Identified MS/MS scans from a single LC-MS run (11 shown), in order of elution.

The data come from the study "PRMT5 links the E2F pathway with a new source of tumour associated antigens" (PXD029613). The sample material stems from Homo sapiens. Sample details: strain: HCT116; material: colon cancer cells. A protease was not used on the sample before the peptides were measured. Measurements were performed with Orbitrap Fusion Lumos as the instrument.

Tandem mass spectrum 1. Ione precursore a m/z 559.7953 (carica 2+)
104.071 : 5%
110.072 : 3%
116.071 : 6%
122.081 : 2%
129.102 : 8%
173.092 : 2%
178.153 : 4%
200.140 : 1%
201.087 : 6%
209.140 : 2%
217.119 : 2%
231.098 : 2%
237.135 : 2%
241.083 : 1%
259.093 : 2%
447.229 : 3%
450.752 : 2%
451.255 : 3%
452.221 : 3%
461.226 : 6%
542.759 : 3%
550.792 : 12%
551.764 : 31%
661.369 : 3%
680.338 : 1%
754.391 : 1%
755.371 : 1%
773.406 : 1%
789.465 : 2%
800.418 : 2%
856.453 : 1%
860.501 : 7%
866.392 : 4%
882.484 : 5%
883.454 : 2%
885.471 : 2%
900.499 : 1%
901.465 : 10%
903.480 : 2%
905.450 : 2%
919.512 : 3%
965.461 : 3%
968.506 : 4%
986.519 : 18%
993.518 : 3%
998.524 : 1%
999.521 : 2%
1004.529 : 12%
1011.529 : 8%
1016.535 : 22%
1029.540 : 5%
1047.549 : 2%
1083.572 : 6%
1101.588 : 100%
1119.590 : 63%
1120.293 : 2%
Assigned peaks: 661.37 [y5+], 789.47 [y6+], 860.50 [y7+], 259.09 [b2+], 900.50 [b7+], 450.75 [b7++], 1029.54 [b8+], 201.09 [y2-H2O+], 241.08 [b2-H2O+], 754.39 [b6-H2O+], 755.37 [b6-NH3+], 882.48 [b7-H2O+], 1011.53 [b8-H2O+], 231.10 [a2+], 550.79 [prec-H2O++]
Assignment: EEAKKWKEA
Estimated probability: 0.90
Matched intensity: 14%
Cleavages seen: 5 of 8
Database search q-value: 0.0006
From protein: TBC1 domain family member 31 (TBC1D31, Q96DN5)
Species: Homo sapiens

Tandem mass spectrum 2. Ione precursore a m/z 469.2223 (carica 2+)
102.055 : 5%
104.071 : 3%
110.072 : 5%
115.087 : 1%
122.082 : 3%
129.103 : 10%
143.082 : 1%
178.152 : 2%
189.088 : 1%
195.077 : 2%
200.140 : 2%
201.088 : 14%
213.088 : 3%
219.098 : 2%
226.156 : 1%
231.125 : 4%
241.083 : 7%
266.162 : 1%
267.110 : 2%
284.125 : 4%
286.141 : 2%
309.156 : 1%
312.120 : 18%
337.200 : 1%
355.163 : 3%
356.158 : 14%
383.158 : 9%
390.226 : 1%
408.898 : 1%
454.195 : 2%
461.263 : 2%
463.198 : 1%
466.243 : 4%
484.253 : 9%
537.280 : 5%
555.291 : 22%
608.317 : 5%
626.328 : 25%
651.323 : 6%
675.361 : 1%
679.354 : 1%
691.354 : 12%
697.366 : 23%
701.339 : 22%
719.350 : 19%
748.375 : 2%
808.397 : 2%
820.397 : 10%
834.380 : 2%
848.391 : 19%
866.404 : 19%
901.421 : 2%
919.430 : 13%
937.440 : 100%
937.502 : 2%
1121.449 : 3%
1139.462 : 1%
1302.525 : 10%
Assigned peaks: 219.10 [y2+], 356.16 [y3+], 484.25 [y4+], 555.29 [y5+], 626.33 [y6+], 697.37 [y7+], 241.08 [b2+], 312.12 [b3+], 383.16 [b4+], 454.20 [b5+], 719.35 [b7+], 848.39 [b8+], 201.09 [y2-H2O+], 466.24 [y4-H2O+], 537.28 [y5-H2O+], 608.32 [y6-H2O+], 679.35 [y7-H2O+], 808.40 [y8-H2O+], 701.34 [b7-H2O+], 213.09 [a2+], 284.13 [a3+], 355.16 [a4+], 691.35 [a7+], 820.40 [a8+], 937.44 [prec+], 115.09 [int. AA-CO], 143.08 [int. AA], 200.14 [int. AK], 266.16 [int. KH], 267.11 [int. HE], 337.20 [int. AKH], 102.06 [imm. E], 110.07 [imm. H]
Assignment: (-17.03)-QEAAAKHEA
Estimated probability: 0.99
Matched intensity: 79%
Cleavages seen: 7 of 8
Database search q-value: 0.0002
From protein: Major vault protein (MVP, Q14764)
Species: Homo sapiens

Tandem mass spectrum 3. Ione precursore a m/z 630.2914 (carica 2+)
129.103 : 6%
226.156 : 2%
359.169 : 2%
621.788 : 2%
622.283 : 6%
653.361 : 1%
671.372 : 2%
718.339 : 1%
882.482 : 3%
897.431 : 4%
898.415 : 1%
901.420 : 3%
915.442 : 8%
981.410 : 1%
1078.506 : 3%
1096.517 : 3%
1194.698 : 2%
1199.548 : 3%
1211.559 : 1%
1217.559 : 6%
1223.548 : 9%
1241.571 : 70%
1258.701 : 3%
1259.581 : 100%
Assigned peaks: 901.42 [y6+], 359.17 [b3+], 671.37 [b5+], 915.44 [b7+], 1078.51 [b8+], 653.36 [b5-H2O+], 897.43 [b7-H2O+], 898.42 [b7-NH3+], 1259.58 [prec+]
Assignment: RSDRREDYY
Estimated probability: 0.90
Matched intensity: 51%
Cleavages seen: 4 of 8
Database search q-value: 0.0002
From protein: Ubiquitin carboxyl-terminal hydrolase 7 (USP7, Q93009)
Species: Homo sapiens

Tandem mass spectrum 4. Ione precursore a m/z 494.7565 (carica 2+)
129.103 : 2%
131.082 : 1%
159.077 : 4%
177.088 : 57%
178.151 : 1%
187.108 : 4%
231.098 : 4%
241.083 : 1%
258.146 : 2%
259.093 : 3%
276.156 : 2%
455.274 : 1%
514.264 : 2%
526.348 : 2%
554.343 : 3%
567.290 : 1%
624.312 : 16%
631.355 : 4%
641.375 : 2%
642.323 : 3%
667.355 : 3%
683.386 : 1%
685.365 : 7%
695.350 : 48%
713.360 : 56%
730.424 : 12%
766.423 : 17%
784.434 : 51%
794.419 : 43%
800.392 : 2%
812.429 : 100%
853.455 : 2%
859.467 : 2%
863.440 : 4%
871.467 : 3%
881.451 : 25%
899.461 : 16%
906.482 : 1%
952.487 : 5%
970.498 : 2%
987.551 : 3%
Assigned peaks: 177.09 [y2+], 276.16 [y3+], 631.36 [y7+], 730.42 [y8+], 859.47 [y9+], 259.09 [b2+], 514.26 [b4+], 642.32 [b6+], 713.36 [b7+], 812.43 [b8+], 899.46 [b9+], 159.08 [y2-H2O+], 258.15 [y3-H2O+], 241.08 [b2-H2O+], 567.29 [b5-H2O+], 624.31 [b6-H2O+], 695.35 [b7-H2O+], 794.42 [b8-H2O+], 881.45 [b9-H2O+], 231.10 [a2+], 685.37 [a7+], 784.43 [a8+], 871.47 [a9+], 187.11 [int. VS]
Assignment: EEVRAGAVSA
Estimated probability: 0.99
Matched intensity: 90%
Cleavages seen: 8 of 9
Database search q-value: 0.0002
From protein: Coatomer subunit gamma-1 (COPG1, Q9Y678)
Species: Homo sapiens

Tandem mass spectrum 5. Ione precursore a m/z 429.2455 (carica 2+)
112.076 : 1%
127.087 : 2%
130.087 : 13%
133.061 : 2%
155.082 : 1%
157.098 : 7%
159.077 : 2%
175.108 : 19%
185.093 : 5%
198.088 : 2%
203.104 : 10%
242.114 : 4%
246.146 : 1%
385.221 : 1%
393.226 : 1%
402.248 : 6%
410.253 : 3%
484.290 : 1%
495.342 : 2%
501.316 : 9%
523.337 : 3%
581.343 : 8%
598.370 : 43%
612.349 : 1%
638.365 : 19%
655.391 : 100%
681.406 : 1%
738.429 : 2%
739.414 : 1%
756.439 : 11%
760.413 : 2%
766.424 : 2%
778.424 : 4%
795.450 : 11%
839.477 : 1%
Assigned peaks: 133.06 [y1+], 246.15 [y2+], 402.25 [y3+], 501.32 [y4+], 598.37 [y5+], 655.39 [y6+], 756.44 [y7+], 203.10 [b2+], 612.35 [b6+], 385.22 [y3-NH3+], 484.29 [y4-NH3+], 581.34 [y5-NH3+], 638.37 [y6-NH3+], 738.43 [y7-H2O+], 739.41 [y7-NH3+], 185.09 [b2-H2O+], 242.11 [b3-H2O+], 175.11 [a2+], 127.09 [int. GP-CO], 155.08 [int. GP], 159.08 [int. TG], 410.25 [int. GPVR]
Assignment: TTGPVRIN
Estimated probability: 0.99
Matched intensity: 84%
Cleavages seen: 7 of 7
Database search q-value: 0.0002
From protein: E3 ubiquitin-protein ligase RBBP6 (RBBP6, Q7Z6E9)
Species: Homo sapiens

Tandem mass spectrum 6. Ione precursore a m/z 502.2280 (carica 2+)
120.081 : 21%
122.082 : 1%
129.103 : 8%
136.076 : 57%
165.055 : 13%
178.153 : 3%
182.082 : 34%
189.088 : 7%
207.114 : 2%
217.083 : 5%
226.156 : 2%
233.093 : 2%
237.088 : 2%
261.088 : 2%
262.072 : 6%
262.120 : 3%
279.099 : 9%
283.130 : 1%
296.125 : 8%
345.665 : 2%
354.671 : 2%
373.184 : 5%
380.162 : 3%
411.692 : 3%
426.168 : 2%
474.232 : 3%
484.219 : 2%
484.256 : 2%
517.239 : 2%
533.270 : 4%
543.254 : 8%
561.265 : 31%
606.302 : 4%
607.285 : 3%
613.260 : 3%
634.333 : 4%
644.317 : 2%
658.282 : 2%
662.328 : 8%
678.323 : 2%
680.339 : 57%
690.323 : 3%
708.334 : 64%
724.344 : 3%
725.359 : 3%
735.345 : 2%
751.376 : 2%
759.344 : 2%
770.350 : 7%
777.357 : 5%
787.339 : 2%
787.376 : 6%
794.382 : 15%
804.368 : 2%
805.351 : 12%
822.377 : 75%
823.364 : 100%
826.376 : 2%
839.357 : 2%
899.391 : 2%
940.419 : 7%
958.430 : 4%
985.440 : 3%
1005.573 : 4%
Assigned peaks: 182.08 [y1+], 296.13 [y2+], 787.38 [y6+], 217.08 [b2+], 373.18 [b3+], 474.23 [b4+], 561.27 [b5+], 708.33 [b6+], 354.67 [b6++], 822.38 [b7+], 411.69 [b7++], 279.10 [y2-NH3+], 426.17 [y3-NH3+], 613.26 [y5-H2O+], 770.35 [y6-NH3+], 899.39 [y7-NH3+], 543.25 [b5-H2O+], 690.32 [b6-H2O+], 345.67 [b6-H2O++], 804.37 [b7-H2O+], 805.35 [b7-NH3+], 189.09 [a2+], 533.27 [a5+], 680.34 [a6+], 794.38 [a7+], 262.12 [int. FN], 120.08 [imm. F], 136.08 [imm. Y]
Assignment: SERTSFNY
Estimated probability: 0.99
Matched intensity: 68%
Cleavages seen: 6 of 7
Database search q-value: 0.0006
From protein: NAD(P)H dehydrogenase [quinone] 1 (NQO1, P15559)
Species: Homo sapiens

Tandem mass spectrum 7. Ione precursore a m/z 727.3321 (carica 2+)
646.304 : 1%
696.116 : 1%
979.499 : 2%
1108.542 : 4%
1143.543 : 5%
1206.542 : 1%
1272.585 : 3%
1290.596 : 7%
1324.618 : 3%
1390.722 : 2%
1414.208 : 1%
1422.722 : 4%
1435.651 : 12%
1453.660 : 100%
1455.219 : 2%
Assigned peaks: 979.50 [y7+], 1108.54 [y8+], 1324.62 [y10+], 1143.54 [b9+], 1272.59 [b10+], 1206.54 [y9-NH3+], 1453.66 [prec+]
Assignment: ETDEQRLRDEY
Estimated probability: 0.90
Matched intensity: 79%
Cleavages seen: 5 of 10
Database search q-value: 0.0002
From protein: General transcription and DNA repair factor IIH helicase subunit XPD (ERCC2, P18074)
Species: Homo sapiens

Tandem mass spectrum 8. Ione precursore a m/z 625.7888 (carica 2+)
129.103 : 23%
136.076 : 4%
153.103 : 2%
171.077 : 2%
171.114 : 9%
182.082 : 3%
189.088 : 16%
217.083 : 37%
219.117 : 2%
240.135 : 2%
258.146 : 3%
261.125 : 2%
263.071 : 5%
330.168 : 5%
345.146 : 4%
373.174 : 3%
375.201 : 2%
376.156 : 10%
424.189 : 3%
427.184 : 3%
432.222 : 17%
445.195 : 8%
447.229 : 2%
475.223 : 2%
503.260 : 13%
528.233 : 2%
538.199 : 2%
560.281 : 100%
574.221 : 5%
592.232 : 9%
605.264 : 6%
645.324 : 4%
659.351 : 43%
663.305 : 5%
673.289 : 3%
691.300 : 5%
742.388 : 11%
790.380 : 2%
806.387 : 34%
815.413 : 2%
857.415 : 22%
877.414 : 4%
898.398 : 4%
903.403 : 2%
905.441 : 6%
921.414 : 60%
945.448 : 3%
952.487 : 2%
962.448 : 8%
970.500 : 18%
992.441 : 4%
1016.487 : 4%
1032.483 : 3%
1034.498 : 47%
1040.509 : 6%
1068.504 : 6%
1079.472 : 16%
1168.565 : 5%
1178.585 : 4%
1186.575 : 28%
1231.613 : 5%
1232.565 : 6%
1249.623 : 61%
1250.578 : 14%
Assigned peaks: 375.20 [y3+], 432.22 [y4+], 503.26 [y5+], 560.28 [y6+], 659.35 [y7+], 806.39 [y8+], 921.41 [y9+], 1034.50 [y10+], 217.08 [b2+], 330.17 [b3+], 445.20 [b4+], 592.23 [b5+], 691.30 [b6+], 1032.48 [b10+], 742.39 [y8-CH4SO+], 857.42 [y9-CH4SO+], 903.40 [y9-H2O+], 970.50 [y10-CH4SO+], 1016.49 [y10-H2O+], 427.18 [b4-H2O+], 528.23 [b5-CH4SO+], 574.22 [b5-H2O+], 673.29 [b6-H2O+], 189.09 [a2+], 663.31 [a6+], 1250.58 [prec+], 263.07 [int. DM(+15.99)], 376.16 [int. LDM(+15.99)], 475.22 [int. LDM(+15.99)V]
Assignment: SELDM(+15.99)VGAGREA
Estimated probability: 0.99
Matched intensity: 67%
Cleavages seen: 9 of 11
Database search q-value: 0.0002
From protein: Negative elongation factor A (NELFA, Q9H3P2)
Species: Homo sapiens

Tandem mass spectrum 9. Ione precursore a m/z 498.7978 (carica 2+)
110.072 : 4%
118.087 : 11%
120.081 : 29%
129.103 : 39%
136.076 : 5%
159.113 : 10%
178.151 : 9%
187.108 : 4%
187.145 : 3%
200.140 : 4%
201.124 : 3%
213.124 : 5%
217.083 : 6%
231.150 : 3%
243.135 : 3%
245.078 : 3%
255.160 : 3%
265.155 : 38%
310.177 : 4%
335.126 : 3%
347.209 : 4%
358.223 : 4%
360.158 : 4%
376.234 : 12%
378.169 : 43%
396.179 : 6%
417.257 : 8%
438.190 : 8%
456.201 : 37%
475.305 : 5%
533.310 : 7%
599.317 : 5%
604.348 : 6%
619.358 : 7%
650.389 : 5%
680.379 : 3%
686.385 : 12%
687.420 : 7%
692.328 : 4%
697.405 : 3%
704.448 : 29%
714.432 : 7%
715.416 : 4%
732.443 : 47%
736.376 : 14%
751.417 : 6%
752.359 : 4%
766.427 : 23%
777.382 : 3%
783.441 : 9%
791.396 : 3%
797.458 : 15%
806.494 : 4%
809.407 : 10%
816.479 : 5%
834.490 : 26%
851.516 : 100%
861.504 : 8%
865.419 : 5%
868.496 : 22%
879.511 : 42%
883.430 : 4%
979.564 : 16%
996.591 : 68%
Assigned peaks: 118.09 [y1+], 265.16 [y2+], 650.39 [y6+], 797.46 [y7+], 868.50 [y8+], 200.14 [b2+], 347.21 [b3+], 475.31 [b4+], 619.36 [b6+], 732.44 [b7+], 879.51 [b8+], 714.43 [b7-H2O+], 715.42 [b7-NH3+], 861.50 [b8-H2O+], 704.45 [a7+], 851.52 [a8+], 996.59 [prec+], 120.08 [imm. F]
Assignment: KAFKGSIFV
Estimated probability: 0.99
Matched intensity: 52%
Cleavages seen: 7 of 8
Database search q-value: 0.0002
From protein: Lupus La protein (SSB, P05455)
Species: Homo sapiens

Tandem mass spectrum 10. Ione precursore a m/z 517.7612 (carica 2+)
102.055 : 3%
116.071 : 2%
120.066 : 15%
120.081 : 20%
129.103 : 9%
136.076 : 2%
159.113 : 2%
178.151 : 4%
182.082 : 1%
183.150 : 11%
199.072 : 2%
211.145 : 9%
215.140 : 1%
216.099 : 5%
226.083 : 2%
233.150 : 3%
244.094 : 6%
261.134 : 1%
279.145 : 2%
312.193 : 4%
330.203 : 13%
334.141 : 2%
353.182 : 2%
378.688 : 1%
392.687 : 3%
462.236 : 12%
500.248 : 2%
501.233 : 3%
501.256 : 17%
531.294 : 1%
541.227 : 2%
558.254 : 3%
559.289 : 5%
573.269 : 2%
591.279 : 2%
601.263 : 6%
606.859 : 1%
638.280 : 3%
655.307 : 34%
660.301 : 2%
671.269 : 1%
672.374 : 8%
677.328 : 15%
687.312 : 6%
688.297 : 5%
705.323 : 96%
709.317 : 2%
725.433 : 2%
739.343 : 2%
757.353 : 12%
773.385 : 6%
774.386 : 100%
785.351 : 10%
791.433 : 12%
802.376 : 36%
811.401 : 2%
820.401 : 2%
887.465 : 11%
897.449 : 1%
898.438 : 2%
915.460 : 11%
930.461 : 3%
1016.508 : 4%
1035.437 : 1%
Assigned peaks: 120.07 [y1+], 233.15 [y2+], 330.20 [y3+], 791.43 [y7+], 244.09 [b2+], 501.23 [b4+], 558.25 [b5+], 705.32 [b6+], 802.38 [b7+], 915.46 [b8+], 102.06 [y1-H2O+], 215.14 [y2-H2O+], 312.19 [y3-H2O+], 226.08 [b2-H2O+], 541.23 [b5-NH3+], 687.31 [b6-H2O+], 688.30 [b6-NH3+], 785.35 [b7-NH3+], 392.69 [b7-H2O++], 897.45 [b8-H2O+], 898.44 [b8-NH3+], 216.10 [a2+], 677.33 [a6+], 774.39 [a7+], 887.47 [a8+], 183.15 [int. PI-CO], 211.15 [int. PI], 334.14 [int. EGF], 462.24 [int. KEGF], 120.08 [imm. F]
Assignment: NEKEGFPIT
Estimated probability: 0.99
Matched intensity: 74%
Cleavages seen: 6 of 8
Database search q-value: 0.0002

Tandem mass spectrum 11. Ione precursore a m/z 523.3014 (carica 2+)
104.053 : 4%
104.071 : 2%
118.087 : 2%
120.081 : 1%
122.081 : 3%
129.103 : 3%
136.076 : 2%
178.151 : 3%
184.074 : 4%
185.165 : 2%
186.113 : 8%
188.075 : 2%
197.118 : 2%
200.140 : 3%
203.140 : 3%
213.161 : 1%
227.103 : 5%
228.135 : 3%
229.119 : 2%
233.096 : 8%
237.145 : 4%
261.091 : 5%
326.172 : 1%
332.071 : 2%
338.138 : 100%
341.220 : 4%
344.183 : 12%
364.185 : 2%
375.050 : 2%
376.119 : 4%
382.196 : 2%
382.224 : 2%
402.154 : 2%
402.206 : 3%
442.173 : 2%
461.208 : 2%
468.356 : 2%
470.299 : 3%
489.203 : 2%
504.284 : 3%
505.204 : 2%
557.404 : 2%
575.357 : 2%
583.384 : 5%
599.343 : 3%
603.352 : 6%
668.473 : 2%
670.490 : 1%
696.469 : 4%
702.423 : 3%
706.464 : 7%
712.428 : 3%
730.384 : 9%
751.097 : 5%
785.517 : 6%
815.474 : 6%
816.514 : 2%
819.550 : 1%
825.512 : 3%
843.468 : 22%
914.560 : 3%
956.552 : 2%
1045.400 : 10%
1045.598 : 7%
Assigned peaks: 203.14 [y2+], 557.40 [y5+], 670.49 [y6+], 785.52 [y7+], 914.56 [y8+], 261.09 [b2+], 376.12 [b3+], 489.20 [b4+], 730.38 [b6+], 843.47 [b7+], 956.55 [b8+], 233.10 [a2+], 461.21 [a4+], 815.47 [a7+], 1045.60 [prec+], 468.36 [int. IKIL], 470.30 [int. DIKI], 104.05 [imm. M]
Assignment: MEDIKILIA
Estimated probability: 0.99
Matched intensity: 27%
Cleavages seen: 7 of 8
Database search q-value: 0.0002
From protein: Hypoxia-inducible factor 1-alpha (HIF1A, Q16665)
Species: Homo sapiens